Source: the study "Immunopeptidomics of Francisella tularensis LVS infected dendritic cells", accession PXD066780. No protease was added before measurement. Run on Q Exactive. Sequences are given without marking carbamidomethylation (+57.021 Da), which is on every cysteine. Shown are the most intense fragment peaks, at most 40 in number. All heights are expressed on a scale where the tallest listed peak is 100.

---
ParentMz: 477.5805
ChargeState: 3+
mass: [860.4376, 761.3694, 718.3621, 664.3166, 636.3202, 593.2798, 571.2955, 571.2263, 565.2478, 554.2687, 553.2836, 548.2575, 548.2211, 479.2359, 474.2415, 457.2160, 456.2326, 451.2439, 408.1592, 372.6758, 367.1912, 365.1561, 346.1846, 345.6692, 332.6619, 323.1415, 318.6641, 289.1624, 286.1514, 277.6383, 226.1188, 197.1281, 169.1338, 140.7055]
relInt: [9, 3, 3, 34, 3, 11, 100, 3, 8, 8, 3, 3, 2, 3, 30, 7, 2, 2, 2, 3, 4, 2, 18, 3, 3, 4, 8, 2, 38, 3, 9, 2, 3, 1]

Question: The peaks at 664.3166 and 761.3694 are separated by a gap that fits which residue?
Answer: A residue mass of 97.0528, that of proline (P), matches the observed gap of 97.0528.

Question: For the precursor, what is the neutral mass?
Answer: 1429.720 Da. Working: subtract the proton mass 1.00728 from the m/z, then multiply by 3.

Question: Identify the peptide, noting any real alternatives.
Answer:
  VNQHNAPVPQGGRG - 99%

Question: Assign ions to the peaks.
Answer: 169.13 -> PV-CO internal; 197.13 -> PV internal; 226.12 -> PQ internal; 277.64 -> y6-NH3++; 286.15 -> y6++; 289.16 -> y3; 332.66 -> b6++; 346.18 -> y4; 372.68 -> b7-NH3++; 451.24 -> a4; 457.22 -> y5-NH3; 474.24 -> y5; 479.24 -> b4; 554.27 -> y6-NH3; 571.30 -> y6; 593.28 -> b5; 636.32 -> a6; 664.32 -> b6; 761.37 -> b7; 860.44 -> b8

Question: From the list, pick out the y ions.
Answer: y3, y4, y5 and y6.

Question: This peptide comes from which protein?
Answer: Protein transport protein Sec23B (Sec23b, Q9D662, Mus musculus), residues 466 to 479.

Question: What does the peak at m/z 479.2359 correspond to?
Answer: Peak m/z 479.2359 -> b4: the first 4 residues (VNQH), charge 1+.